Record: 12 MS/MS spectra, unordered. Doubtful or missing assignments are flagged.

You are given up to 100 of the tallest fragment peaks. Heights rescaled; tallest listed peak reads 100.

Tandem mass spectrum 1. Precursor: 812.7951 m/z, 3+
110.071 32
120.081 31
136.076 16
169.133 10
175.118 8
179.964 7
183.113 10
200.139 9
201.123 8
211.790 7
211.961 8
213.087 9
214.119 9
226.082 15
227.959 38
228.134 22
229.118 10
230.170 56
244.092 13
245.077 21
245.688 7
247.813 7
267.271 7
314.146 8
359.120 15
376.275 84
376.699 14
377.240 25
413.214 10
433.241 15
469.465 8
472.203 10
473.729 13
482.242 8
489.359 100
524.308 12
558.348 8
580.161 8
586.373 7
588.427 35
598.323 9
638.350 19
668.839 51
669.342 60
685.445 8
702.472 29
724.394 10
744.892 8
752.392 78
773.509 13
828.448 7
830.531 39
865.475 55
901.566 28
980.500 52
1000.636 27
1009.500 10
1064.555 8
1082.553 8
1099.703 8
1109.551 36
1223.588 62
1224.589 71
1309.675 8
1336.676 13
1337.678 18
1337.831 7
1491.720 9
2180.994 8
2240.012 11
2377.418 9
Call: [TMT6plex]-FFNNLDENLVVAGANVLK[TMT6plex] with an M+1 precursor (99%)
Formula: C106[13C]8H181N25[15N]2O31; Intensity explained: 69%
Peak labels:
489.359,y2
376.275,y1
752.392,b4
1224.589,b8 M+1
1223.588,b8
230.170,whole tag
865.475,b5
980.500,b6
830.531,y6
1109.551,b7
588.427,y3
120.081,immonium F
702.472,y4
901.566,y7
1000.636,y8
377.240,b1
228.134,internal NL
245.077,internal DE
638.350,b3
1337.678,b9 M+1
226.082,internal EN-H2O
359.120,internal DEN
773.509,y5
244.092,internal EN
1336.676,b9
524.308,b2
472.203,internal NLDE
724.394,a4
229.118,internal LD
200.139,internal NL-CO
214.119,internal NV
201.123,internal LD-CO
685.445,y4-NH3
314.146,internal AGAN
1099.703,y9

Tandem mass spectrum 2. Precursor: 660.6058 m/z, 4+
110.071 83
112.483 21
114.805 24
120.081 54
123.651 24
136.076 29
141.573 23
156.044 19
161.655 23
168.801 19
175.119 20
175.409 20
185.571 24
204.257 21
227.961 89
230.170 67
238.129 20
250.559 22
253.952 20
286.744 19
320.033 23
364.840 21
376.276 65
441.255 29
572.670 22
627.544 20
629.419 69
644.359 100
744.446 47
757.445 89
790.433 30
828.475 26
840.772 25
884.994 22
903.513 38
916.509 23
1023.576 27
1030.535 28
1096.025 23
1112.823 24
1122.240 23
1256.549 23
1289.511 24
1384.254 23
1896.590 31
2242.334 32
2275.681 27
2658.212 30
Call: [TMT6plex]-LWDLASDQVMQVAAHDGPVK[TMT6plex] with an M+1 precursor (80%)
Peak labels:
644.359,b3
757.445,b4
110.071,immonium H
629.419,y4
230.170,whole tag
376.276,y1
744.446,y5
441.255,y6 2+
1030.535,b7
1023.576,y8
828.475,b5

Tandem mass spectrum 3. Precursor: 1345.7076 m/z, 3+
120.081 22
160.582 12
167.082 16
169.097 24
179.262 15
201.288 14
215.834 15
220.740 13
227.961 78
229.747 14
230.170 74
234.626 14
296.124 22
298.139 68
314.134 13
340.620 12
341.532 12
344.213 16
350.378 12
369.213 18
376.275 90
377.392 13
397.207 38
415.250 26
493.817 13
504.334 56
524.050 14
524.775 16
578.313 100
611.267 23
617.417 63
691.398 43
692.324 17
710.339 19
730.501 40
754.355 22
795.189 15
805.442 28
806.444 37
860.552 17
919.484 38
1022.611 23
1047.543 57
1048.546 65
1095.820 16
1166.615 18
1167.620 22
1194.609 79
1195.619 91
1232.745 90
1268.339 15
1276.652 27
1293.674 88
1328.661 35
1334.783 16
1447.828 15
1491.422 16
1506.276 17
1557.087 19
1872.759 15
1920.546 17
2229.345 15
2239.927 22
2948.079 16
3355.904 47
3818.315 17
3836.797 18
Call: [TMT6plex]-NAYINNQFVPSEPAEVLEDVQNTPLYEILQK[TMT6plex] with an M+1 precursor (80%); [TMT6plex]-NAYINNQFVPSEPAEVLEDVQ[Deamidated]NTPLYEILQK[TMT6plex] (15%)
Either deamidation, or the instrument picked a heavier isotope.
Peak labels (best match):
578.313,b3
1195.619,b8 M+1
1232.745,y8
376.275,y1
1293.674,b9
1194.609,b8
230.170,whole tag
298.139,internal EPA
1048.546,b7 M+1
617.417,y3
1047.543,b7
504.334,y2
691.398,b4
730.501,y4
919.484,b6
397.207,internal PAEV
806.444,b5 M+1
805.442,b5
1276.652,b9-NH3
415.250,b2
169.097,internal PA
611.267,internal PSEPAE
1022.611,y6
120.081,immonium F
296.124,internal PSE-H2O
1167.620,a8 M+1
1166.615,a8
344.213,b1
1447.828,y10
314.134,internal PSE

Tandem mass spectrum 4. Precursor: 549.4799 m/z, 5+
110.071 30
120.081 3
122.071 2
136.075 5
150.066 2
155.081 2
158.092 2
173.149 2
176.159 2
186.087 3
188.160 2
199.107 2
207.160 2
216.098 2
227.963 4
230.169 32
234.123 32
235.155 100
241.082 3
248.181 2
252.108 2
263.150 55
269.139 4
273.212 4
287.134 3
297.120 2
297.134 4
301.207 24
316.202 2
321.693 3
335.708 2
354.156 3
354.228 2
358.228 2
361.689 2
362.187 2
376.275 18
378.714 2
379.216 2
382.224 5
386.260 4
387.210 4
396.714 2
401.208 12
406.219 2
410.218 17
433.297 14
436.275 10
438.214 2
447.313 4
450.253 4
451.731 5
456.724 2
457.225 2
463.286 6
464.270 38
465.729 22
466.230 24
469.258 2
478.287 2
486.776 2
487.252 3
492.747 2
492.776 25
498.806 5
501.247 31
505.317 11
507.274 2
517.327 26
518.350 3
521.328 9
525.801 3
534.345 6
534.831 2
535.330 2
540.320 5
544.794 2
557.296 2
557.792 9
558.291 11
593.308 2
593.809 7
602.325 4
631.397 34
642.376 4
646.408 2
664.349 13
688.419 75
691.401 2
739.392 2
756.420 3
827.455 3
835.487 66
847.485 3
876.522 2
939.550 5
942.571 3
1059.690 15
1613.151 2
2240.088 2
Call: [TMT6plex]-FTADHEALAQEGQTNAANHEK[TMT6plex] with an M+3 precursor (85%); [TMT6plex]-FTADHEALAQEGQ[Deamidated]TNAANHEK[TMT6plex] with an M+2 precursor (5%)
Either deamidation, or the instrument picked a heavier isotope.
Formula: C111[13C]8H184N32[15N]2O40; Intensity explained: 27%
Peak labels (best match):
230.169,whole tag
501.247,b7 2+
110.071,immonium H
466.230,b6 2+ M+1
465.729,b6 2+
376.275,y1
664.349,b4
401.208,b5 2+
505.317,y2
558.291,b8 2+ M+1
557.792,b8 2+
521.328,a3
593.809,b9 2+ M+1
642.376,y3
756.420,y4
120.081,immonium F
321.693,y3 2+
827.455,y5
593.308,b9 2+
379.216,y4 2+ M+1
457.225,b6-H2O 2+ M+1
739.392,y4-NH3
378.714,y4 2+
557.296,y8 2+
478.287,b2
456.724,b6-H2O 2+

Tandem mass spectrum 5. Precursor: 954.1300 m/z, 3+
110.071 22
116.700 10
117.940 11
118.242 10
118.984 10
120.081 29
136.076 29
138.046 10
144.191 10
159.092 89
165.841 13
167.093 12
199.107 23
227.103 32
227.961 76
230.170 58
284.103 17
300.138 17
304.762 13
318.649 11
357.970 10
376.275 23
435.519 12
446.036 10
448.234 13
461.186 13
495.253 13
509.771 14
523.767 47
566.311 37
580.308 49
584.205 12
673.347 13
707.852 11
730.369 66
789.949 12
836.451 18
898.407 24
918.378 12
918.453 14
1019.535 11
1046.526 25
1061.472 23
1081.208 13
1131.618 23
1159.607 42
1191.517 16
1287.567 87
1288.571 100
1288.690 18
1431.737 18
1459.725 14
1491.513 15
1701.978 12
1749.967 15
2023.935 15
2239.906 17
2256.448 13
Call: [TMT6plex]-REC[Carbamidomethyl]LSNGLWNIPEYGYTEC[Carbamidomethyl]LR with an M+1 precursor (90%)
Formula: C122[13C]4H192N33[15N]O38S2; Intensity explained: 52%
Peak labels:
1288.571,y10 M+1
159.092,immonium W
1287.567,y10
730.369,b10 2+
230.170,whole tag
580.308,b8 2+
523.767,b7 2+
1159.607,b8
136.076,immonium Y
1046.526,b7
898.407,y7
1061.472,y8
1131.618,a8
1431.737,a10
1459.725,b10
673.347,b9 2+
448.234,y3
495.253,b6 2+

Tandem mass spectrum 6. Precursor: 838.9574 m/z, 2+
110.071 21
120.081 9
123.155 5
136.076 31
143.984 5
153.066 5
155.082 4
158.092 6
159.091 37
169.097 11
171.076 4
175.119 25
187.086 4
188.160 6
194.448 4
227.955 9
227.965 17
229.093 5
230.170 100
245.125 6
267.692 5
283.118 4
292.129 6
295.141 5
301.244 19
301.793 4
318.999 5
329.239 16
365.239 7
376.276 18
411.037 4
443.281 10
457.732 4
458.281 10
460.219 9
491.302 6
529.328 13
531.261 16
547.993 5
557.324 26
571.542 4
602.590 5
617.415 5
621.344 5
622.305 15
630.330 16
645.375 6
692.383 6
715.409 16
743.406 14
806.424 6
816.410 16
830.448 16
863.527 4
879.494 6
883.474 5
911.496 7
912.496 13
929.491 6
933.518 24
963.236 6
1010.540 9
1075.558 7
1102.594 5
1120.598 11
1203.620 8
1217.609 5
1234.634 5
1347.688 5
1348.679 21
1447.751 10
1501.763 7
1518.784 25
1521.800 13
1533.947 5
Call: [TMT6plex]-VNNWPAYQLVSR with an M+1 precursor (90%); [TMT6plex]-VNNWPAYQ[Deamidated]LVSR (5%)
Either deamidation, or the instrument picked a heavier isotope.
Formula: C74[13C]4H119N20[15N]O20; Intensity explained: 45%
Peak labels (best match):
230.170,whole tag
159.091,immonium W
136.076,immonium Y
557.324,b3
175.119,y1
933.518,y8
301.244,a1
329.239,b1
715.409,a4
743.406,b4
529.328,a3
912.496,b6 M+1
443.281,b2
460.219,internal PAYQ
911.496,b6
245.125,y2-NH3
158.092,y1-NH3
1347.688,y11

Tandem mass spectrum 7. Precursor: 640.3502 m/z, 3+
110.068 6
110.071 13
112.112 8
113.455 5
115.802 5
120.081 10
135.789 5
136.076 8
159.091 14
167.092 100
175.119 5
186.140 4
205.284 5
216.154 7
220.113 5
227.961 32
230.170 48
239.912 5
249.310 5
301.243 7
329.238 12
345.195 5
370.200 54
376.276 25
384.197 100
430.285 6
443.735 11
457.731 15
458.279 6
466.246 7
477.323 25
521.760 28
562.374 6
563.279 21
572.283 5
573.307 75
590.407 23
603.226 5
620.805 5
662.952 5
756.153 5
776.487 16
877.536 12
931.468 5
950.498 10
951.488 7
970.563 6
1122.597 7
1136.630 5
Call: [TMT6plex]-DLDH[Carbamidomethyl]FQTWLTK[TMT6plex] (75%)
Peak labels:
384.197,b4 2+
573.307,b3
230.170,whole tag
521.760,b6 2+
376.276,y1
477.323,y2
590.407,y3
563.279,b7-H2O 2+
776.487,y4
457.731,b5 2+
159.091,immonium W
110.071,immonium H
877.536,y5
120.081,immonium F
430.285,a2
458.279,b2
345.195,b1
572.283,b7 2+

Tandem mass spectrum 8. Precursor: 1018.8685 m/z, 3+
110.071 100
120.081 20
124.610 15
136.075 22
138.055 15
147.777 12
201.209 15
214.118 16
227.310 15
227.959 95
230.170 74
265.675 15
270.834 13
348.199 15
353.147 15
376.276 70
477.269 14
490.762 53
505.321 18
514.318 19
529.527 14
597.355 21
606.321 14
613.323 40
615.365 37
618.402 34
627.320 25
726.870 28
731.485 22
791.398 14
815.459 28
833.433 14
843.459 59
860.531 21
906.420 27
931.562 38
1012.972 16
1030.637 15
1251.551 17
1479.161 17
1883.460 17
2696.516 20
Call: [TMT6plex]-NGLTPMHLC[Carbamidomethyl]AQEDN[Deamidated]VNVAEILEK[TMT6plex] (55%); [TMT6plex]-NGLTPMHLC[Carbamidomethyl]AQEDNVNVAEILEK[TMT6plex] with an M+1 precursor (25%); [TMT6plex]-NGLTPMHLC[Carbamidomethyl]AQEDNVN[Deamidated]VAEILEK[TMT6plex] (5%)
Either deamidation, or the instrument picked a heavier isotope.
Peak labels (best match):
110.071,immonium H
230.170,whole tag
376.276,y1
843.459,b6
490.762,b7 2+
931.562,y6
615.365,b4
618.402,y3
726.870,b11 2+
906.420,b14 2+
627.320,b9 2+
731.485,y4
597.355,b4-H2O
860.531,y5
514.318,b3
505.321,y2
214.118,internal VN
1012.972,b16 2+
1030.637,y7
791.398,b12 2+

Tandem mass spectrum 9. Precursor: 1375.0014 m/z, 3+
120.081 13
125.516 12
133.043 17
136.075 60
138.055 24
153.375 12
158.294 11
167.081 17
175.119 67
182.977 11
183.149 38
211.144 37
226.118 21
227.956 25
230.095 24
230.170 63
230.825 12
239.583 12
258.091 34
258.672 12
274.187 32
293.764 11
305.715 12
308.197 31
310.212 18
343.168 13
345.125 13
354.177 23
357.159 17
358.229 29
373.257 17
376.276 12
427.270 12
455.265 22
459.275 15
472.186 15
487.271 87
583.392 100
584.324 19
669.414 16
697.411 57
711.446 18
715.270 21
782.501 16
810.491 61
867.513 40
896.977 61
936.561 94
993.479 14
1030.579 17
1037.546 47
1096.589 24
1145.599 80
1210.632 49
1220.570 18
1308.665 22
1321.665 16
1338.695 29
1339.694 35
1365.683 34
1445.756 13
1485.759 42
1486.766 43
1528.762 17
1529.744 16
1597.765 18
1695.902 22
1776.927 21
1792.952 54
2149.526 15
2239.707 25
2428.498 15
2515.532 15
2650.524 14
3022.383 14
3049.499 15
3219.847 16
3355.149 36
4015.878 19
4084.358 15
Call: [TMT6plex]-QEPLLGYDYGYSPC[Carbamidomethyl]VDNEPPIFQNC[Carbamidomethyl]PQQPIVVR with an M+1 precursor (80%); [TMT6plex]-QEPLLGYDYGYSPC[Carbamidomethyl]VDN[Deamidated]EPPIFQNC[Carbamidomethyl]PQQPIVVR (20%)
Either deamidation, or the instrument picked a heavier isotope.
Peak labels (best match):
583.392,y5
936.561,y8
487.271,b2
1145.599,b8
175.119,y1
230.170,whole tag
810.491,b5
896.977,y15 2+
136.075,immonium Y
697.411,b4
1792.952,y15
1210.632,y10
1486.766,y12 M+1
1485.759,y12
867.513,b6
183.149,internal PL-CO
211.144,internal PL
1339.694,y11 M+1
258.091,internal PC[Carbamidomethyl]
1365.683,b10
274.187,y2
308.197,internal PPI
1338.695,y11
358.229,b1
230.095,internal PC[Carbamidomethyl]-CO
1096.589,y9
354.177,internal PQQ
1695.902,y14
455.265,internal PPIF
1308.665,b9
226.118,internal PQ
715.270,internal PC[Carbamidomethyl]VDNE
584.324,b3
1597.765,b12-H2O
310.212,internal PIV
711.446,y6
133.043,immonium C(cam)
1030.579,b7
1528.762,b11
373.257,y3
357.159,internal PC[Carbamidomethyl]V
669.414,a4
1321.665,y11-NH3
782.501,a5
459.275,a2
472.186,internal PC[Carbamidomethyl]VD
345.125,internal SPC[Carbamidomethyl]
120.081,immonium F

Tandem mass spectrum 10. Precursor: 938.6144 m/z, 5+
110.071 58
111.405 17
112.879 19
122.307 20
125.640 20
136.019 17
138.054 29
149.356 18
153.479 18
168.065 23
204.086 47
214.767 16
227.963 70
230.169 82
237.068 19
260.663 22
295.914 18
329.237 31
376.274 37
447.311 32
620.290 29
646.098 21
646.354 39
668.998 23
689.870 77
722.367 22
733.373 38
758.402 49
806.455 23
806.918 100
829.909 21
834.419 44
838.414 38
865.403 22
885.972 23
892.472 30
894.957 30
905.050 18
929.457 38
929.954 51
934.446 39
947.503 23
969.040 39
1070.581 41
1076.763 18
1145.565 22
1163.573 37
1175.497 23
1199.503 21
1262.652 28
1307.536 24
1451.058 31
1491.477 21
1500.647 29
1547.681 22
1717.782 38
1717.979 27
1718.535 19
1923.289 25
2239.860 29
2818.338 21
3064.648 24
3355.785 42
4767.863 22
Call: [TMT6plex]-ETC[Carbamidomethyl]LTLSEVC[Carbamidomethyl]DGHSDC[Carbamidomethyl]SDGSDETDLC[Carbamidomethyl]HSK[TMT6plex]PDC[Carbamidomethyl]DAK[TMT6plex] with an M+1 precursor (99%)
Formula: C178[13C]12H302N49[15N]3O75S5; Intensity explained: 38%
Peak labels:
230.169,whole tag
689.870,y8 2+
110.071,immonium H
758.402,y9 2+
834.419,b5
934.446,y6
646.354,y7 2+
733.373,b4
838.414,y10 2+
376.274,y1
1163.573,b8
447.311,y2
894.957,y11 2+
620.290,b3
1262.652,b9
668.998,y13 3+
947.503,b6
722.367,y4
1145.565,b8-H2O
829.909,y10-NH3 2+

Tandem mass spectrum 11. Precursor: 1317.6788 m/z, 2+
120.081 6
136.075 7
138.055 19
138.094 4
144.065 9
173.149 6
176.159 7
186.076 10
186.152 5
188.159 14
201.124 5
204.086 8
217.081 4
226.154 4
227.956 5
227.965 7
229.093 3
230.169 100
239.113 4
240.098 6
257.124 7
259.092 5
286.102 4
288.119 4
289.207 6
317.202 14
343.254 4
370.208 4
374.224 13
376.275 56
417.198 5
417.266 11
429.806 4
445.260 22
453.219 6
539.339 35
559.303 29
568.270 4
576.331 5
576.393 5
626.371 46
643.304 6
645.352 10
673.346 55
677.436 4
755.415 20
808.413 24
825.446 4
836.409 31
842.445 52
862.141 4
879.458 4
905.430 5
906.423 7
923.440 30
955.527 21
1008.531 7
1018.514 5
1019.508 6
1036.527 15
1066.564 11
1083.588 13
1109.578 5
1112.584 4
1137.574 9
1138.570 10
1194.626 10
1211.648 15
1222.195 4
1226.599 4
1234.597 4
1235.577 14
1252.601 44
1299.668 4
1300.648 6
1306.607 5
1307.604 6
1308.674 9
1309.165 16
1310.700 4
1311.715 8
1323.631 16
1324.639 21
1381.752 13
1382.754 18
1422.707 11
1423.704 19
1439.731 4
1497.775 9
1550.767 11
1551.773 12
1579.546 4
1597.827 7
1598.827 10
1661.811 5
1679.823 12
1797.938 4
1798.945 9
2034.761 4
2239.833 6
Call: [TMT6plex]-SGANNYSLTDAVQQISESYK[TMT6plex] with an M+1 precursor (99%)
Formula: C108[13C]8H183N27[15N]2O40; Intensity explained: 80%
Peak labels:
230.169,whole tag
376.275,y1
673.346,b5
842.445,y5
626.371,y3
1252.601,b10
539.339,y2
836.409,b6
923.440,b7
559.303,b4
808.413,a6
445.260,b3
1324.639,b11 M+1
955.527,y6
755.415,y4
1423.704,b12 M+1
1382.754,y10 M+1
1309.165,parent-NH3 2+ M+1
1323.631,b11
1211.648,y8
1036.527,b8
317.202,b1
1235.577,b10-NH3
1083.588,y7
374.224,b2
1381.752,y10
1551.773,b13 M+1
1066.564,y7-NH3
1550.767,b13
417.266,a3
1422.707,b12
645.352,a5
1194.626,y8-NH3
1598.827,y12 M+1
1138.570,b9 M+1
1798.945,y14 M+1
1137.574,b9
1308.674,parent-NH3 2+
906.423,b7-NH3
257.124,internal QQ
1008.531,a8
1597.827,y12
136.075,immonium Y
289.207,a1
1019.508,b8-NH3
1307.604,b11-NH3 M+1
1306.607,b11-NH3
1109.578,a9
417.198,internal SLTD
1661.811,b14-NH3
905.430,b7-H2O
1018.514,b8-H2O
201.124,internal SL
1797.938,y14
217.081,internal TD
370.208,internal QQI
1234.597,b10-H2O
288.119,internal TDA
229.093,internal NN

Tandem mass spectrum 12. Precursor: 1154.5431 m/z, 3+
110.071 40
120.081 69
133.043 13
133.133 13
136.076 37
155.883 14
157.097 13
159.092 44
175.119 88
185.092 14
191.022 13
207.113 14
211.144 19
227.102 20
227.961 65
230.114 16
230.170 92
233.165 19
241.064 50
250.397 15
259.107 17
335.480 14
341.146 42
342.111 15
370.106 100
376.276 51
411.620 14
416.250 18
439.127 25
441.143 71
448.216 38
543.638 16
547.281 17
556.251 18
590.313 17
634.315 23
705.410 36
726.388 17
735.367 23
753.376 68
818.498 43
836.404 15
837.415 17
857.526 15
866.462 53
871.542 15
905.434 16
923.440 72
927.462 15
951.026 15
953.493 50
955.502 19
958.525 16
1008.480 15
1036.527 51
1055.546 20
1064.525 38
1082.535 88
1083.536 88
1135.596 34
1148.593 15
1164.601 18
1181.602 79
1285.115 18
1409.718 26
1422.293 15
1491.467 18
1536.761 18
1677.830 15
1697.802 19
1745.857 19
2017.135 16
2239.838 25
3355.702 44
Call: [TMT6plex]-WSSYISEVPDQ[Deamidated]GWC[Carbamidomethyl]GASWVLSTTSVASDR (70%); [TMT6plex]-WSSYISEVPDQGWC[Carbamidomethyl]GASWVLSTTSVASDR with an M+1 precursor (20%)
Either deamidation, or the instrument picked a heavier isotope.
Peak labels (best match):
230.170,whole tag
1083.536,b7 M+1
175.119,y1
1082.535,b7
1181.602,b8
923.440,y9
753.376,b4
866.462,b5
1036.527,y10
953.493,b6
159.092,immonium W
1064.525,b7-H2O
448.216,y4
136.076,immonium Y
1135.596,y11
634.315,y6
735.367,y7
416.250,b1
1536.761,y15
547.281,y5
590.313,b3
905.434,y9-H2O
836.404,y8
133.043,immonium C(cam)

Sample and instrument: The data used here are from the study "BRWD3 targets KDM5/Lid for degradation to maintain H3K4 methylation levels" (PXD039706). Species of origin: Drosophila melanogaster. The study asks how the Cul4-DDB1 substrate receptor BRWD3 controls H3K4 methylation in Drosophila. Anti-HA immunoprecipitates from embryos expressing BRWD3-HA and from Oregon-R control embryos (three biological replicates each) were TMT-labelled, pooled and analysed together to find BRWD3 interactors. Peptides were produced with trypsin as the protease. Acquisition details: instrument Orbitrap Fusion, fragmentation HCD.